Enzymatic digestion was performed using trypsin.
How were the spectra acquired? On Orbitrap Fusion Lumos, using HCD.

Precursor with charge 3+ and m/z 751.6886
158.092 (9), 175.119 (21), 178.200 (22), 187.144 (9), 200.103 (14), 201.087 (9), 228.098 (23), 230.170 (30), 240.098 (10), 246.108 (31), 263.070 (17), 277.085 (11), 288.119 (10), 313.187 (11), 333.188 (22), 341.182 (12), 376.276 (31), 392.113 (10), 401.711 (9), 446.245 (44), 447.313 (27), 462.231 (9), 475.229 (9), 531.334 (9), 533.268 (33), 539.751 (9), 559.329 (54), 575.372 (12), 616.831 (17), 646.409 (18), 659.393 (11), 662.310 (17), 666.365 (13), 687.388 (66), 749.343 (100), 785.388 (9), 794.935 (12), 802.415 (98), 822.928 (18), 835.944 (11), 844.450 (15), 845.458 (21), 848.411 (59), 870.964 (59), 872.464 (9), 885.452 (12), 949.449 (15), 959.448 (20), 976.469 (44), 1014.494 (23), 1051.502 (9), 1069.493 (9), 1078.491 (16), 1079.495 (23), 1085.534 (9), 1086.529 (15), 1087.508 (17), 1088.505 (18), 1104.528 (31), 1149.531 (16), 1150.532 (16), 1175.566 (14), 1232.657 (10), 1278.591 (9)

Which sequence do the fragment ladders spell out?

The precursor at m/z 751.6886, charge 3+, has a neutral mass of 2252.044 Da.

y series, read from the C-terminus, starting from water plus a proton (19.018):
y1 175.119: +156.101 = R
y3 333.188: +158.069 = possibly A + S, or G + T
y4 462.231: +129.043 = E
y5 533.268: +71.037 = A
y6 662.310: +129.042 = E
y7 749.343: +87.033 = S
y8 848.411: +99.068 = V
y9 976.469: +128.058 = Q
y10 1104.528: +128.059 = Q
y11 1175.566: +71.038 = A
Spacing between the final y ion and MH+: 1077.49 = a stretch of undetermined residues

b ions: N-terminus first, starting mass one proton (1.007):
b2 446.245: +445.238 = possibly D + T, or E + S, after taking off the terminal +229.16
b3 559.329: +113.084 = L/I
b4 687.388: +128.059 = Q
b5 802.415: +115.027 = D
b6 949.449: +147.034 = M(+15.99)
b7 1078.491: +129.042 = E
b8 1149.531: +71.040 = A

From these steps alone: <gap 445.238>LQDM[Oxidation]EAQQVSEAE<gap 158.069>R. Leu and Ile weigh the same, so both are written L.

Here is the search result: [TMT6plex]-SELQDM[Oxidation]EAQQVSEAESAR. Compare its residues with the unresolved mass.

- [TMT6plex]-SE: calculated 445.238, observed 445.238
- SA: calculated 158.069, observed 158.069
The whole peptide comes to 2252.043 Da, against 2252.044 measured.

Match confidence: near certain
Identified fragments:
* 175.119 = y1
* 333.188 = y3
* 462.231 = y4
* 533.268 = y5
* 662.310 = y6
* 749.343 = y7
* 848.411 = y8
* 976.469 = y9
* 1104.528 = y10
* 1175.566 = y11
* 446.245 = b2
* 559.329 = b3
* 687.388 = b4
* 802.415 = b5
* 949.449 = b6
* 1078.491 = b7
* 1149.531 = b8
* 158.092 = y1-NH3
* 959.448 = y9-NH3
* 1087.508 = y10-NH3
* 785.388 = b5-NH3
* 885.452 = b6-CH4SO
* 1014.494 = b7-CH4SO
* 1085.534 = b8-CH4SO
* 531.334 = a3
* 659.393 = a4
* 200.103 = internal-AQ
* 201.087 = internal-EA
* 263.070 = internal-DM[Oxidation]
* 277.085 = internal-M[Oxidation]E
* 288.119 = internal-SEA
* 392.113 = internal-DM[Oxidation]E
* 230.170 = tag ion
* 1088.505 = y10-NH3 isotope
* 1150.532 = b8 isotope